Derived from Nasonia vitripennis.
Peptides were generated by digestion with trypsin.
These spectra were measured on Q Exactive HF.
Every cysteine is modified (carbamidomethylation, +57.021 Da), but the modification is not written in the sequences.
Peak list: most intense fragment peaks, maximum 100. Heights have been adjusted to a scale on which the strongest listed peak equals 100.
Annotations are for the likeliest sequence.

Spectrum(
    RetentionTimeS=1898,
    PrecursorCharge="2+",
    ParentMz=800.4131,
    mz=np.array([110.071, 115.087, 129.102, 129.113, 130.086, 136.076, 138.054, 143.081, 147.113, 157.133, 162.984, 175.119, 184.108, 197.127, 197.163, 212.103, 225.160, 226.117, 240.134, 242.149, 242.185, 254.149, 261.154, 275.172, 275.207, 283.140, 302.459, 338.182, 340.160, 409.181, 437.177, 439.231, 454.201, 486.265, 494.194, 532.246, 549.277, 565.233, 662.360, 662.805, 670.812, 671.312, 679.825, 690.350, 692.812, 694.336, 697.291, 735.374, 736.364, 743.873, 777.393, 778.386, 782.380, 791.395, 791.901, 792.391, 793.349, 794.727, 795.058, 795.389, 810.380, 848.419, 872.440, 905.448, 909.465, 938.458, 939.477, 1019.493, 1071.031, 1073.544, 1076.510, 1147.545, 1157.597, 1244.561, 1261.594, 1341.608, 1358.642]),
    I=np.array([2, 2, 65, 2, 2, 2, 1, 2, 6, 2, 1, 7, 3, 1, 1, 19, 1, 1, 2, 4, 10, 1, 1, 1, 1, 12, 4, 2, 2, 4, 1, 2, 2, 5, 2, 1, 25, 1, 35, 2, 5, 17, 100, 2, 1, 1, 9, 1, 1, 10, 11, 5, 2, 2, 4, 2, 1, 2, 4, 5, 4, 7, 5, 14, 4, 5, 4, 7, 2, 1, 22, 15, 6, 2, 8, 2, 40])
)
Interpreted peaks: 175.12 y1; 338.18 y2; 549.28 y4; 662.36 y5; 777.39 y6; 848.42 y7; 905.45 y8; 1019.49 y9; 1076.51 y10; 1147.55 y11; 1261.59 y12; 1358.64 y13; 679.83 y13^2; 743.87 y14^2; 242.19 b2; 938.46 b10; 532.25 y4-NH3; 1244.56 y12-NH3; 1341.61 y13-NH3; 670.81 y13-H2O^2; 671.31 y13-NH3^2; 225.16 b2-NH3; 735.37 b8-NH3; 791.90 precursor-NH3^2; 184.11 int(PN-CO); 212.10 int(PN); 283.14 int(PNA); 340.16 int(PNAG); 454.20 int(PNAGN); 129.11 Imm-R; 136.08 Imm-Y
Leading candidate: LKPNAGNGADLPNYR [99%]
Formula: C69H110N22O22
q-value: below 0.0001
Protein: Nuclear migration protein nudC (100114153, A0A7M7IMM4)
Position in protein: 165-179
Neutral mass: 1598.812 Da
Order not fixed by the main ion series: P12-N13